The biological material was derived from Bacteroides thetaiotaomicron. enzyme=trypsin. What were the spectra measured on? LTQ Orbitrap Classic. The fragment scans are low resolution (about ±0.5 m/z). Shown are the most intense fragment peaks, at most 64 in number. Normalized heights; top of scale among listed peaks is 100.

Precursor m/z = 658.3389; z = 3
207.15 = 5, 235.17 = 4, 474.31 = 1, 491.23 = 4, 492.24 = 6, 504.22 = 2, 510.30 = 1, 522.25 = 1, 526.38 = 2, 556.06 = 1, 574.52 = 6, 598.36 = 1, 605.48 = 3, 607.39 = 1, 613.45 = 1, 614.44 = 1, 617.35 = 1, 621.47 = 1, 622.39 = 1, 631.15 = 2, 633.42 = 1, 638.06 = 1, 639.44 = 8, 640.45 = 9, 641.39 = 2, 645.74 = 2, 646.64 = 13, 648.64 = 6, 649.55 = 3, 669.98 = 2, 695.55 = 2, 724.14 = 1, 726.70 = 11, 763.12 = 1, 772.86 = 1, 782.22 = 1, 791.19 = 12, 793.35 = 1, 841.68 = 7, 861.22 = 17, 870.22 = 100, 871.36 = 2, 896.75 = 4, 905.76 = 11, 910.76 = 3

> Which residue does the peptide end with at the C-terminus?
It is arginine (R).

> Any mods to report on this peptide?
No, none to report.

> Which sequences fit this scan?
* YAGTELEVEGTKYLIMR: 99%

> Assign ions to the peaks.
870.22 y15++, 861.22 y15-H2O++, 791.19 y13++, 905.76 y16++, 726.70 y12++, 841.68 y14++, 207.15 a2, 235.17 b2, 491.23 y8++, 605.48 y10++, 695.55 y5, 669.98 y11++